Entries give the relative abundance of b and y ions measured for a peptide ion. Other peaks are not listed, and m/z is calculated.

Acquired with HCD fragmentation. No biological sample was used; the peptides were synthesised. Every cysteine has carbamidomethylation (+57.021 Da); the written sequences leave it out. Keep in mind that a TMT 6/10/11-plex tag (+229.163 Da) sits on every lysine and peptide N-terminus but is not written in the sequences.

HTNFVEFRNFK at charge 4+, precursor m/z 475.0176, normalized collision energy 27
184.118 3 b1 2+
234.642 5 b2 2+
291.664 33 b3 2+
365.198 23 b4 2+
367.229 17 b1
376.276 7 y1
390.227 2 y7 3+
397.248 1 y4 2+
414.732 3 b5 2+
439.250 2 y8 3+
468.277 4 b2
479.253 3 b6 2+
523.344 2 y2
535.303 100 y6 2+
582.320 11 b3
584.837 57 y7 2+
637.387 2 y3
658.372 39 y8 2+
715.393 10 y9 2+
729.388 5 b4

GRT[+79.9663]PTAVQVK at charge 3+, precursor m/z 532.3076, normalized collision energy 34
222.150 5 b2 2+
302.205 2 y3 2+
312.657 100 b3 2+
351.739 2 y4 2+
376.276 36 y1
411.707 4 b5 2+
443.293 2 b2
447.226 9 b6 2+
475.344 31 y2
486.308 30 y7 2+
496.760 14 b7 2+
560.789 9 b8 2+
603.403 36 y3
610.323 3 b9 2+
702.471 24 y4
773.508 19 y5
874.556 2 y6
971.609 32 y7

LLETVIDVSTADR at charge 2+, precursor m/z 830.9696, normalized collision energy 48
175.119 100 y1
290.146 8 y2
343.254 82 b1
361.183 8 y3
456.338 31 b2
462.231 6 y4
549.263 11 y5
585.381 42 b3
648.331 49 y6
686.429 48 b4
763.358 4 y7
785.497 18 b5
1013.608 12 b7

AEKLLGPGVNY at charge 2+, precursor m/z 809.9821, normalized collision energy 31
182.081 2 y1
296.124 8 y2
301.207 6 b1
395.193 1 y3
430.250 8 b2
507.342 39 b5 2+
535.852 42 b6 2+
549.267 25 y5
584.379 6 b7 2+
606.288 22 y6
612.889 81 b8 2+
662.424 93 b9 2+
719.445 100 b10 2+
832.456 1 y8
900.592 29 b4
1013.676 40 b5
1070.697 30 b6
1167.750 2 b7
1189.714 4 y9
1224.772 7 b8
1318.757 4 y10
1323.840 6 b9

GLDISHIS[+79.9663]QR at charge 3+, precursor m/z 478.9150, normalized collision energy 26
175.119 10 y1
287.192 1 b1
303.178 20 y2
360.663 12 y5 2+
400.276 6 b2
404.179 6 y6 2+
426.742 27 b6 2+
460.721 7 y7 2+
470.176 7 y3
483.285 4 b7 2+
515.303 100 b3
566.784 3 b8 2+
583.260 2 y4
628.387 32 b4
715.419 44 b5
720.319 3 y5
807.351 2 y6
852.478 2 b6

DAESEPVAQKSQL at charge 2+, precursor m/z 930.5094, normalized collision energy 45
345.197 100 b1
416.234 38 b2
545.277 70 b3
632.309 40 b4
704.450 12 y4
761.352 42 b5
832.509 5 y5
858.404 17 b6
903.546 6 y6
957.473 8 b7
1028.510 5 b8
1099.667 5 y8
1156.568 2 b9

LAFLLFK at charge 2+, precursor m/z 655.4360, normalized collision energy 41
343.254 83 b1
376.276 57 y1
414.291 94 b2
523.344 74 y2
561.360 100 b3
636.428 52 y3
674.444 86 b4
749.512 29 y4
787.528 43 b5
896.581 25 y5
934.596 9 b6
967.618 28 y6